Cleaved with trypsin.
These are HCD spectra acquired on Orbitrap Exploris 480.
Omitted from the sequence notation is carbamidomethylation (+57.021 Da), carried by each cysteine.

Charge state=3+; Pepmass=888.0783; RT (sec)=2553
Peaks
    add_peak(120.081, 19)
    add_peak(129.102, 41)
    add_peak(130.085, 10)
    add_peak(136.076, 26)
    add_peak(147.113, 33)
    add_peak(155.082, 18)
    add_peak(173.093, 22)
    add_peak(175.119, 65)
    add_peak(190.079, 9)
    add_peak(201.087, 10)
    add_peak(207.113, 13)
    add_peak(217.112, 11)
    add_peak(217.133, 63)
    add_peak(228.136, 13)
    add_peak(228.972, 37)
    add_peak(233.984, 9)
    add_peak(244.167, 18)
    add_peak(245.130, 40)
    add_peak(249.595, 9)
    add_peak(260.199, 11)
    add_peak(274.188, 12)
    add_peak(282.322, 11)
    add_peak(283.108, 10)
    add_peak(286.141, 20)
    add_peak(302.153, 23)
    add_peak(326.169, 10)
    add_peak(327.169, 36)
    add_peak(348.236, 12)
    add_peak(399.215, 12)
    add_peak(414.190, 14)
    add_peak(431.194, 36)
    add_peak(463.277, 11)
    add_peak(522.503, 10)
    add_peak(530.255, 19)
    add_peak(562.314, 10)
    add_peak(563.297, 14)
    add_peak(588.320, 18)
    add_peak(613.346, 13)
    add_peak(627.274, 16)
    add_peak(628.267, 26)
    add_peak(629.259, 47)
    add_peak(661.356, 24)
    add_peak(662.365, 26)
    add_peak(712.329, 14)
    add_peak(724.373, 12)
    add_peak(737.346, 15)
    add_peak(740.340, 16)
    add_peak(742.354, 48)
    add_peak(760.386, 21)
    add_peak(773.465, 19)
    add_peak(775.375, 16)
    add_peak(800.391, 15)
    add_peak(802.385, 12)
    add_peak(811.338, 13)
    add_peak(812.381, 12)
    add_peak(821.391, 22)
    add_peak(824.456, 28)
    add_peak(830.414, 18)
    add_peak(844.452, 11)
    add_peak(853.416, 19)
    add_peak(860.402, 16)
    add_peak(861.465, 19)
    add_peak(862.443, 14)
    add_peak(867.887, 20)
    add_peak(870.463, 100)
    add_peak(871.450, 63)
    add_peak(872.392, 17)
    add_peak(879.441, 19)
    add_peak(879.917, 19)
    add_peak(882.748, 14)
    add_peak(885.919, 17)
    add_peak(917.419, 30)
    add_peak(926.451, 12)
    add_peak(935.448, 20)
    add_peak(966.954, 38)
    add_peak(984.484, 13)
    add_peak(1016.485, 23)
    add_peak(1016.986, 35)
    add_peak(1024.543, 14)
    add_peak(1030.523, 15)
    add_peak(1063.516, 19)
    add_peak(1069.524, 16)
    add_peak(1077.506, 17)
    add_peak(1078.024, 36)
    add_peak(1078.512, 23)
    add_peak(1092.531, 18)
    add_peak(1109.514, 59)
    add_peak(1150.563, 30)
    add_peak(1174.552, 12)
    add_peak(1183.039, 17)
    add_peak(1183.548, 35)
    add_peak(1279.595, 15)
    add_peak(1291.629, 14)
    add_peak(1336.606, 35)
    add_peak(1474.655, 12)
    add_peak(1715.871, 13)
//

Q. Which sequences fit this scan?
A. EAPFGEVVVNM[Oxidation]HGESSDTYTLAHR, probability 99%

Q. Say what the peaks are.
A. 175.119 [y1 +R]; 861.465 [y7]; 1063.516 [y9 +SD]; 1150.563 [y10 +S]; 1279.595 [y11 +E]; 1336.606 [y12 +G]; 737.346 [y13 2+ +H]; 867.887 [y15 2+ +NM[Oxidation]]; 917.419 [y16 2+ +V]; 966.954 [y17 2+ +V]; 1016.485 [y18 2+ +V]; 1109.514 [y20 2+ +GE]; 1183.039 [y21 2+ +F]; 821.391 [y22 3+ +P]; 201.087 [b2 +EA]; 984.484 [y18-CH4SO 2+]; 1174.552 [y21-NH3 2+]; 712.329 [b7-H2O]; 173.093 [a2]; 286.141 [int(GEV)]; 302.153 [int(PFG)]; 431.194 [int(PFGE)]; 120.081 [immonium F]; 136.076 [immonium Y]; 1016.986 [y18 2+ isotope]; 1183.548 [y21 2+ isotope]